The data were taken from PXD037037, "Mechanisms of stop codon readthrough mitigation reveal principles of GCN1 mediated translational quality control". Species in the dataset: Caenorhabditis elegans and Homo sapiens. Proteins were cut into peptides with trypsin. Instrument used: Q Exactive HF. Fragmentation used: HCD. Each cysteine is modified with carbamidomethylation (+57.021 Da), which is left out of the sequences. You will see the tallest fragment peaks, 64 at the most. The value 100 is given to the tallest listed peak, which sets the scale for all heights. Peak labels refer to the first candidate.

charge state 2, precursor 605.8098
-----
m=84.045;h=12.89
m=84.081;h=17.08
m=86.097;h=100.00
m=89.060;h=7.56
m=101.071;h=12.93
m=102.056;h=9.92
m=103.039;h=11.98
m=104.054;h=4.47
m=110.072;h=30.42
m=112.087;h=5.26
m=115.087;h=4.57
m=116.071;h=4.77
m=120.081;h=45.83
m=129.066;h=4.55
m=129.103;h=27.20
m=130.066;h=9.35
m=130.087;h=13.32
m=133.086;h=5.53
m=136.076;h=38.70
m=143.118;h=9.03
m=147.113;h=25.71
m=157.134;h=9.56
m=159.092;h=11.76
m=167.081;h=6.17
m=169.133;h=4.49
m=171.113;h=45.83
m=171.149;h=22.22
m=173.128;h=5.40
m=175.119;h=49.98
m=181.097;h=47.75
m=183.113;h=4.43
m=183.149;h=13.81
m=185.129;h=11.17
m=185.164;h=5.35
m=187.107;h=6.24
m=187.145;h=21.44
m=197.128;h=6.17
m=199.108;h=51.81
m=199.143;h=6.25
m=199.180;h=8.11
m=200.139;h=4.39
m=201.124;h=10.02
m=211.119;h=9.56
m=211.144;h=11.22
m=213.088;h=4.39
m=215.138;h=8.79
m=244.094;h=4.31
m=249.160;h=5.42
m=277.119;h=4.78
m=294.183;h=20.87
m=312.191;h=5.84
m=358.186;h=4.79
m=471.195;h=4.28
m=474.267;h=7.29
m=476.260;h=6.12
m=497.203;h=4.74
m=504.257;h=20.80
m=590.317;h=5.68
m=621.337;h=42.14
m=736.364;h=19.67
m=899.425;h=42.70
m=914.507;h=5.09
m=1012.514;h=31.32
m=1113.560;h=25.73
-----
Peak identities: y1 +R (175.119); y4 +AID (474.267); y5 +F (621.337); y6 +D (736.364); y7 +Y (899.425); y8 +I (1012.514); y9 +T (1113.560); b2 +PT (199.108); b3 +I (312.191); b2-H2O (181.097); b3-H2O (294.183); a2 (171.113); internal AI-CO (157.134); internal AI (185.129); internal TI-CO (187.145); internal TI-H2O (197.128); internal TI (215.138); internal YDFA (497.203); immonium L/I (86.097); immonium R-NH3 (112.087); immonium F (120.081); immonium Y (136.076)
Candidate: PTIYDFAIDR 99%
Elemental formula: C56H83N13O17
Explained intensity: 61%
Backbone bonds with an ion: 7 of 9
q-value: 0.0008
Species: Caenorhabditis elegans